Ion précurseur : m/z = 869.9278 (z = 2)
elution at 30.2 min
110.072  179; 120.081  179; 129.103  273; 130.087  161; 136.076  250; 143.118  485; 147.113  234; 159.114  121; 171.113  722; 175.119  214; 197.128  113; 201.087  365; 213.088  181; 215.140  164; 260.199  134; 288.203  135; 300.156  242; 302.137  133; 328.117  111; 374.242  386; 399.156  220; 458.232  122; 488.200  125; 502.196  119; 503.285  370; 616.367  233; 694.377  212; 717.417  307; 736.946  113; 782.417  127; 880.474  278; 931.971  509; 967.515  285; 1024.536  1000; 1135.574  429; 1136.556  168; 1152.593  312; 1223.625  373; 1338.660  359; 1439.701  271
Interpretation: VAETDAQGSYTLENLK (0.99)
Calculated monoisotopic mass: 1737.8421 Da
Mass error: -0.6 ppm
Share of listed intensity explained: 74%
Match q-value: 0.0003
Order not fixed by the main ion series: V1-A2
Identified fragments:
mz,ion
129.103,y1-H2O+
130.087,y1-NH3+
136.076,imm. Y
143.118,a2+
147.113,y1+
171.113,b2+
197.128,int. TL-H2O
201.087,int. AE
215.140,int. TL
260.199,y2+
300.156,b3+
302.137,int. AET
374.242,y3+
503.285,y4+
616.367,y5+
717.417,y6+
880.474,y7+
967.515,y8+
1024.536,y9+
1135.574,y10-NH3+
1152.593,y10+
1223.625,y11+
1338.660,y12+
1439.701,y13+

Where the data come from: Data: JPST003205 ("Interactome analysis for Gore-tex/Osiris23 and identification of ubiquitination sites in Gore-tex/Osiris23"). The analysed material came from Drosophila melanogaster. Protease used: trypsin.